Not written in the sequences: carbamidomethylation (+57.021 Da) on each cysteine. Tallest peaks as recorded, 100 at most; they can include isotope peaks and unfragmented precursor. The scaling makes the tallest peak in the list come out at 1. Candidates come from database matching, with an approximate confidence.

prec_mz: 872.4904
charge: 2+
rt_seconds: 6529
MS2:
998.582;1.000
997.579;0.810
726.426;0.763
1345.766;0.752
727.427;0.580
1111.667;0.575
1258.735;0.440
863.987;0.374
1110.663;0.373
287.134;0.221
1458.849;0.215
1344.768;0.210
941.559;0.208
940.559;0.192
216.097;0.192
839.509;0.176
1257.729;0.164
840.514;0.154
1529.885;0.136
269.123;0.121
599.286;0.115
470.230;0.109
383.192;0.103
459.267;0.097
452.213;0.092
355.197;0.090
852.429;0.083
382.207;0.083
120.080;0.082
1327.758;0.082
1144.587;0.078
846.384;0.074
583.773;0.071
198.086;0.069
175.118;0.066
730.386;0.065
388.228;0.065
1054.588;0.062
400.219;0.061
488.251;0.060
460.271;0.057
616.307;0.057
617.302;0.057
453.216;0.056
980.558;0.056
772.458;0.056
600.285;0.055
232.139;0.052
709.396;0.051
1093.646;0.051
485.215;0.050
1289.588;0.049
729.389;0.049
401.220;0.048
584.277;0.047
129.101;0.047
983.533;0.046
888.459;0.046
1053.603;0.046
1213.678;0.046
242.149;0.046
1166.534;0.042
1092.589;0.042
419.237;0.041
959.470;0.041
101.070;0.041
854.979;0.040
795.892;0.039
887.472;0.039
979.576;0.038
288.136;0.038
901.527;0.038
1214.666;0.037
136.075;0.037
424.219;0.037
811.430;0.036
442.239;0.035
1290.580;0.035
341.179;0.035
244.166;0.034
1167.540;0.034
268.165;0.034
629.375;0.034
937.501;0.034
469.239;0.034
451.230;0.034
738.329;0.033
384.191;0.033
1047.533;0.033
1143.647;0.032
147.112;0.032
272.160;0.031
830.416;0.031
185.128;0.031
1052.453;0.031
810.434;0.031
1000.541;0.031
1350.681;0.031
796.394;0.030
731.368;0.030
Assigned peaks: y1 +R at 175.118 | y2 +G at 232.139 | y4 +GV at 388.228 | y5 +A at 459.267 | y7 +GI at 629.375 | y8 +P at 726.426 | y9 +L at 839.509 | y10 +T at 940.559 | y11 +G at 997.579 | y12 +L at 1110.663 | y13 +F at 1257.729 | y14 +S at 1344.768 | b2 +QS at 216.097 | b3 +A at 287.134 | b4 +L at 400.219 | y5-NH3 at 442.239 | y8-NH3 at 709.396 | y11-H2O at 979.576 | y11-NH3 at 980.558 | y12-NH3 at 1093.646 | b2-H2O at 198.086 | b3-H2O at 269.123 | b4-H2O at 382.207 | b4-NH3 at 383.192 | b5-H2O at 469.239 | b5-NH3 at 470.230 | b6-H2O at 616.307 | b6-NH3 at 617.302 | b7-H2O at 729.389 | b7-NH3 at 730.386 | b9-H2O at 887.472 | b9-NH3 at 888.459 | b10-H2O at 1000.541 | a1 at 101.070 | prec-NH3++ at 863.987 | int. AL at 185.128 | int. GIA at 242.149 | int. LPG at 268.165 | int. SAL at 272.160 | imm. F at 120.080 | b3 isotope at 288.136 | y5 isotope at 460.271 | y8 isotope at 727.427 | y9 isotope at 840.514 | y10 isotope at 941.559 | y11 isotope at 998.582
Best candidate: QSALSFLGTLPGIAGVGR (very strong)
Modified residues: none | Calculated monoisotopic mass: 1742.9679 Da | Precursor mass error: -1.0 ppm | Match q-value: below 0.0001 | Residues the ladder does not order: Q1-S2, G12-I13, G15-V16

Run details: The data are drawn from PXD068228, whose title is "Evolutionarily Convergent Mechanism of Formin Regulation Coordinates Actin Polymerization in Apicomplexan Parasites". The sample under study is from Toxoplasma gondii ME49. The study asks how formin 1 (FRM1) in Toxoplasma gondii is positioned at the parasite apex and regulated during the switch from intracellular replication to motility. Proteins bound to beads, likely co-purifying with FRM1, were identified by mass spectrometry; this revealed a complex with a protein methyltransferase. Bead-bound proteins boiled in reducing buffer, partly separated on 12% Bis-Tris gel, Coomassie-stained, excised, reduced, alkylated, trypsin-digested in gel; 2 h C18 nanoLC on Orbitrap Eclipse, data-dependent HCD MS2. Sample details: strain: ME49; extract: in-gel tryptic digest. Digestion enzyme: trypsin. Recorded on Orbitrap Eclipse.